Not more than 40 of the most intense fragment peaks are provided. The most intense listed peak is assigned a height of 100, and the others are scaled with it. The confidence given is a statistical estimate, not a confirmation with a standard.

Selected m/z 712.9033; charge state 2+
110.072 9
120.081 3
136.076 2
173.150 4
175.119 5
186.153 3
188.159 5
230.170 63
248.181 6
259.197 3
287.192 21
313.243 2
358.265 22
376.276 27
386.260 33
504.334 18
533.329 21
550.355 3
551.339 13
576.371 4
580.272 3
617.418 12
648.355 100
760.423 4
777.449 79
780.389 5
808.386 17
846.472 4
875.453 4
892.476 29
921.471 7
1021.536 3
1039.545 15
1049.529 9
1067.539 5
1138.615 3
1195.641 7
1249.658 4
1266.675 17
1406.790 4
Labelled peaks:
376.276: y1 +K[TMT6plex]
504.334: y2 +Q
617.418: y3 +I
777.449: y4 +C[Carbamidomethyl]
892.476: y5 +N[Deamidated]
1039.545: y6 +F
1138.615: y7 +V
287.192: b1 +[TMT6plex]-G
386.260: b2 +V
533.329: b3 +F
648.355: b4 +N[Deamidated]
808.386: b5 +C[Carbamidomethyl]
921.471: b6 +I
1049.529: b7 +Q
760.423: y4-NH3
875.453: y5-NH3
259.197: a1
358.265: a2
780.389: a5
1021.536: a7
120.081: Imm-F
230.170: whole tag
Best hit: [TMT6plex]-GVFN[Deamidated]C[Carbamidomethyl]IQK[TMT6plex]
Reliability: 99%
Molecular formula: C58[13C]8H107N13[15N]2O17S
Calculated mass: 1423.7899 Da
Mass error: +1.5 ppm
Backbone bonds with an ion: 7 of 7
Protein: 3-oxoacyl-[acyl-carrier-protein] reductase FabG (fabG, P0A0H9)
Residues: 116-123
Protein's organism: Staphylococcus aureus
Order taken from the database: none

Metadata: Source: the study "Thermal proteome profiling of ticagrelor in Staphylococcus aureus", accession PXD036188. Taxon: Staphylococcus aureus. Sample details: tmt mix: ticagrelor doses and temperatures (2D thermal proteome profiling). Protease used: trypsin. Acquired on Q Exactive.